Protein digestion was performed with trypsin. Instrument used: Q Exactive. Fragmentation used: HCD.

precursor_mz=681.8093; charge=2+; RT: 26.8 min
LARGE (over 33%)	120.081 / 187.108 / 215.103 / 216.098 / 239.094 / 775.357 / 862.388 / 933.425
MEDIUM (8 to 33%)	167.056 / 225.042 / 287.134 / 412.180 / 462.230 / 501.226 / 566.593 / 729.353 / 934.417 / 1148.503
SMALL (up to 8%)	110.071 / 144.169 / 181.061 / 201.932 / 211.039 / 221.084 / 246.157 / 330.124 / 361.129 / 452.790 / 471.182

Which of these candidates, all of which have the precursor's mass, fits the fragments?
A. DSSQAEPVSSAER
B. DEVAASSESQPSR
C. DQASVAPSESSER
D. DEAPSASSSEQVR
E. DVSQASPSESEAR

E, DVSQASPSESEAR. Matches (b and y ions) = 1 for A, 0 for B, 2 for C, 0 for D and 8 for E.

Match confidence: 99%
Peak assignments: 187.108 (a2), 215.103 (b2), 216.098 (SQ internal), 246.157 (y2), 287.134 (SQA internal), 412.180 (b4-H2O), 462.230 (y4), 501.226 (b5), 775.357 (y7), 862.388 (y8), 933.425 (y9), 1148.503 (y11)